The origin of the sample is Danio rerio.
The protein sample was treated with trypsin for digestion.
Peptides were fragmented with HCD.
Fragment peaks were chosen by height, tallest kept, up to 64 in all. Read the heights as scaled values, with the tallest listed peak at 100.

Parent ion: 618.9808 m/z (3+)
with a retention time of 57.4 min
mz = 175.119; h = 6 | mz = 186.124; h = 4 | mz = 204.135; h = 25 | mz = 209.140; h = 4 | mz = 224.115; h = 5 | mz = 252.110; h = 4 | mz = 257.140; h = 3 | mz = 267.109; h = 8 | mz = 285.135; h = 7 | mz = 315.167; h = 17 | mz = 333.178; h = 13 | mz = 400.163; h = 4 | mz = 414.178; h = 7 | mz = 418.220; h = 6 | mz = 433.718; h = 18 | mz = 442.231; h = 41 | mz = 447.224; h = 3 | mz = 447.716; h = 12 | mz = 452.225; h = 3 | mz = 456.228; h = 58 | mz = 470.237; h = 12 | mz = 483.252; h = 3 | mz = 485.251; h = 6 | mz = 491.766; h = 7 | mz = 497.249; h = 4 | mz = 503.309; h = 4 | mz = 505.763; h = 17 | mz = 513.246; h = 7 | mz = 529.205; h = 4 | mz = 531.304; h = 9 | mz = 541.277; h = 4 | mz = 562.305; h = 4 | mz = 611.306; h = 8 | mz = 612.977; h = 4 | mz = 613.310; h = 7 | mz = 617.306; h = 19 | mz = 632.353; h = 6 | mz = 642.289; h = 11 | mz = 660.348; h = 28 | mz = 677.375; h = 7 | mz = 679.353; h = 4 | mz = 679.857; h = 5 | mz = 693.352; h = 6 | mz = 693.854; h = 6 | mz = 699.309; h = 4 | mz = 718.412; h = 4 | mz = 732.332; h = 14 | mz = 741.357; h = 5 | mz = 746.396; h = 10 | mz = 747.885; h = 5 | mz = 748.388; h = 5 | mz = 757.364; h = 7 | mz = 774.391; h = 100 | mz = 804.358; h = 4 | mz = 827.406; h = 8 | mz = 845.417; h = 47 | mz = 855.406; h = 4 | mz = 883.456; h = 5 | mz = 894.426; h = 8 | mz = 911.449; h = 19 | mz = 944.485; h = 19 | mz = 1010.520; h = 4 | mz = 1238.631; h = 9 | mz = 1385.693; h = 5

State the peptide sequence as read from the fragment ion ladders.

For precursor m/z 618.9808 and charge 3+: neutral mass 1853.921 Da.

y series from the C-terminal end, starting value H2O + H+ (19.018):
y2 204.135: +185.117 = a gap (could be G + K, in either order)
y3 333.178: +129.043 = E
y4 470.237: +137.059 = H
y5 617.306: +147.069 = F
y6 732.332: +115.026 = D
y7 845.417: +113.085 = L/I
y8 944.485: +99.068 = V
Gap between the last y ion and the whole peptide (MH+): 910.44 = a stretch that the mass alone does not identify

Stepping through the b ions from the N-terminus, beginning from a proton (1.007):
b ion 418.220: +417.213 = a stretch that the mass alone does not identify
b ion 531.304: +113.084 = L/I
b ion 660.348: +129.044 = E
b ion 774.391: +114.043 = N
b ion 911.449: +137.058 = H
b ion 1010.520: +99.071 = V
b ion 1238.631: +228.111 = a gap (could be D + L/I, or E + V, or M + P, in either order)
b ion 1385.693: +147.062 = F

Partial sequence: <gap 417.213>LENHVLDFHE<gap 185.117>. L = Leu or Ile.

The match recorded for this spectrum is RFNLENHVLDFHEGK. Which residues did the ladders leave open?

417.213 = RFN (calculated 417.212)
185.117 = GK (calculated 185.116)
Total: 1853.917 Da calculated, 1853.921 Da from the precursor.

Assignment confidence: 0.99
Peak labels: {"y2-18": 186.124, "y2": 204.135, "int(NH-28)": 224.115, "int(NH)": 252.110, "int(FH-28)": 257.140, "int(HE)": 267.109, "int(FH)": 285.135, "y3-18": 315.167, "y3": 333.178, "int(DFH)": 400.163, "int(FHE)": 414.178, "b3": 418.220, "b7-18^2": 447.224, "b7-17^2": 447.716, "y4-18": 452.225, "b7^2": 456.228, "y4": 470.237, "b8-17^2": 497.249, "a4": 503.309, "b8^2": 505.763, "int(LDFH)": 513.246, "int(DFHE)": 529.205, "b4": 531.304, "y9^2": 541.277, "b9^2": 562.305, "b10-17^2": 611.306, "parent-18^3": 612.977, "parent-17^3": 613.310, "y5": 617.306, "a5": 632.353, "b5": 660.348, "b11^2": 693.352, "b11^2 13C": 693.854, "y6": 732.332, "a6": 746.396, "b6-17": 757.364, "b6": 774.391, "y7-18": 827.406, "y7": 845.417, "a7": 883.456, "b7-17": 894.426, "b7": 911.449, "y8": 944.485, "b8": 1010.520, "b10": 1238.631, "b11": 1385.693}